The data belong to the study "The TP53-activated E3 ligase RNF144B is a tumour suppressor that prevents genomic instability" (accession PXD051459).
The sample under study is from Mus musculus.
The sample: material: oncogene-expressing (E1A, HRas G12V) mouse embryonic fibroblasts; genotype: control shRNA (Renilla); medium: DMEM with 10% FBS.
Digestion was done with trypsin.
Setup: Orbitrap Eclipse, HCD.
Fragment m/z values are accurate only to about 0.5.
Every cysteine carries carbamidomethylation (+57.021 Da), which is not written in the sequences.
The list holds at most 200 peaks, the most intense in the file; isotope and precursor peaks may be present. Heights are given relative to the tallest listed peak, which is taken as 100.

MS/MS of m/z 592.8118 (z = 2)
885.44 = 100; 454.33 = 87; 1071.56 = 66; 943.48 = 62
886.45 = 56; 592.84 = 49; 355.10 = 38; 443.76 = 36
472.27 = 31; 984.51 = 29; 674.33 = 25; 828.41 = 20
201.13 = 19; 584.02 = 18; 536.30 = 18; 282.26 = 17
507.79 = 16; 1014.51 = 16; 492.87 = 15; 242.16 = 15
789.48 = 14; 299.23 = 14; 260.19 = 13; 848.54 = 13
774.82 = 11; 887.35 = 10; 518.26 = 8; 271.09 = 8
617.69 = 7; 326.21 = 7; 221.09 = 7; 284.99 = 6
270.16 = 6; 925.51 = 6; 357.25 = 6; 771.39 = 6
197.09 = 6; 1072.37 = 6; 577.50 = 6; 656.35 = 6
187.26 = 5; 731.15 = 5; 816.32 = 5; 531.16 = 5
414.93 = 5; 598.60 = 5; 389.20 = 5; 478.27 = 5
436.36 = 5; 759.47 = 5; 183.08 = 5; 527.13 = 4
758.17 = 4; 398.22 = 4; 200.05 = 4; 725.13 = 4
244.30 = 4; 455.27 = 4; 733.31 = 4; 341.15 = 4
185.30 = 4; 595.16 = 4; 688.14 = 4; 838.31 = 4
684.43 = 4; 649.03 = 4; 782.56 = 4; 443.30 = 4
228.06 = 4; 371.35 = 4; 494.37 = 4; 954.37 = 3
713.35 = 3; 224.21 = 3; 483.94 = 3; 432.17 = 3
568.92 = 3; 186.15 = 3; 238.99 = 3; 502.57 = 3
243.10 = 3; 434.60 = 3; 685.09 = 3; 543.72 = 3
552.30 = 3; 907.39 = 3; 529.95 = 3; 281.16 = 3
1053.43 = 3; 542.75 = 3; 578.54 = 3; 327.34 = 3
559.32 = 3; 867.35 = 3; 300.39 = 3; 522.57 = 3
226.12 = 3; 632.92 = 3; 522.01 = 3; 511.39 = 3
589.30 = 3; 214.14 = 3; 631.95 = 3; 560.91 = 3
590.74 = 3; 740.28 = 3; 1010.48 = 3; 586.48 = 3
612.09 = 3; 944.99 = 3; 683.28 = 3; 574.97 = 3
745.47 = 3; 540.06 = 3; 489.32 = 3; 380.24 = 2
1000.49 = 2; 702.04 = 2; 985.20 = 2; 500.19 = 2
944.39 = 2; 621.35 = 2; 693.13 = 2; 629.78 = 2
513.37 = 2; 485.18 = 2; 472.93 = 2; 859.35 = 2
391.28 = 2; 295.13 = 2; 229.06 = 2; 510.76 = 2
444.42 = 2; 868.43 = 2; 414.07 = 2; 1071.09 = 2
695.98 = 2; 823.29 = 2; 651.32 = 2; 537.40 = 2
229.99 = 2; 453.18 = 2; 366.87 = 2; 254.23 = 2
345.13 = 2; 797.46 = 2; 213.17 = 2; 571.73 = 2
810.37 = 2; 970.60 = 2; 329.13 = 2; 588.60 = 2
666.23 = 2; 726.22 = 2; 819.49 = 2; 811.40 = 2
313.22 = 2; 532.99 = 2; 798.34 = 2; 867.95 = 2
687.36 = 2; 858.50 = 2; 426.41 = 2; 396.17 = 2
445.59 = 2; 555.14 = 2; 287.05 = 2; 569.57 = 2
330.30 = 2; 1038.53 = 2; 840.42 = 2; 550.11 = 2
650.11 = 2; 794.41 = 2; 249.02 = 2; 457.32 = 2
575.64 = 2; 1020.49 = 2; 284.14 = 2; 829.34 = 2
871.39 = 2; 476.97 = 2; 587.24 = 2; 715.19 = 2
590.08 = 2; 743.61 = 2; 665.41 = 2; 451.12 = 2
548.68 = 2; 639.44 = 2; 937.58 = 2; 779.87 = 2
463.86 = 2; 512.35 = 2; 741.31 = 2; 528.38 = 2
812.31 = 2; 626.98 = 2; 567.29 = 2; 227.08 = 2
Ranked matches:
#1 LSVGGDSDPPLK | 99%
Mods: none; Backbone bonds with an ion: 7 of 11; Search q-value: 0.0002; From protein: Zinc finger CCCH domain-containing protein 11A (Zc3h11a, Q6NZF1); Residues: 288-299; Organism: Mus musculus
What each peak is: 885.44 (y9) | 454.33 (y4) | 1071.56 (y11) | 886.45 (y9 isotope) | 984.51 (y10) | 828.41 (y8 or b9) | 201.13 (b2) | 584.02 (precursor-H2O^2) | 536.30 (y11^2) | 282.26 (b3-H2O) | 492.87 (y10^2) | 242.16 (y2-H2O) | 260.19 (y2) | 925.51 (b10) | 771.39 (y7) | 1072.37 (y11 isotope) | 656.35 (y6) | 183.08 (b2-H2O) | 455.27 (y4 isotope) | 713.35 (b8-H2O) | 907.39 (b10-H2O)